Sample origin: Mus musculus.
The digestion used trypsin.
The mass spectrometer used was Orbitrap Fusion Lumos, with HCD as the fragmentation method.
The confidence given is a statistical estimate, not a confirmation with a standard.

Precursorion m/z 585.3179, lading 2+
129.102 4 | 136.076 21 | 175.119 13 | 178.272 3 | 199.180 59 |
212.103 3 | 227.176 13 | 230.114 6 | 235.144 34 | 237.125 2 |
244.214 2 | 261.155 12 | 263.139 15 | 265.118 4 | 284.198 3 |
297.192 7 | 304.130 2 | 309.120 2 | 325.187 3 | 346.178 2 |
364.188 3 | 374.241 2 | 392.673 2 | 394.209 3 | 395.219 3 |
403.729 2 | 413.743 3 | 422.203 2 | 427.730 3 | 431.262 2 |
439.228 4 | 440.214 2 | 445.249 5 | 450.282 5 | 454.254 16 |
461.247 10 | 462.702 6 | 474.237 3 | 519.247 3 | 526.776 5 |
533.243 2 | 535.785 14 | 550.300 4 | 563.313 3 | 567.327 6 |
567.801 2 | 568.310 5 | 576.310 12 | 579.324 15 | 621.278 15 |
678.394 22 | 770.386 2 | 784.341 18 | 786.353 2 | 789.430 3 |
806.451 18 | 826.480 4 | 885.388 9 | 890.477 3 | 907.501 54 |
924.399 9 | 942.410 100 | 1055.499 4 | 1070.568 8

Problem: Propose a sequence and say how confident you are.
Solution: VYTQVEFKR (confidence 99%)

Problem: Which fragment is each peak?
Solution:
907.50: y7
235.14: a2
678.39: y5
136.08: immonium Y
806.45: y6
454.25: y7²⁺
579.32: y4
263.14: b2
535.79: y8²⁺
175.12: y1
576.31: precursor-H2O²⁺
1070.57: y8
230.11: internal-TQ
450.28: y3
445.25: y7-H2O²⁺
526.78: y8-H2O²⁺
265.12: internal-YT
364.19: b3
212.10: internal-TQ-H2O
890.48: y7-NH3
789.43: y6-NH3
474.24: b4-H2O
395.22: y6-NH3²⁺
237.13: internal-YT-CO
403.73: y6²⁺
346.18: b3-H2O
Probably mixed in: LIGTYC[+57.0215]GTQR, charge 2, m/z 584.79; its peaks: b2 227.18, b3 284.20, y4 461.25, y5 621.28, y6 784.34, y7 885.39, y8 942.41, y9 1055.50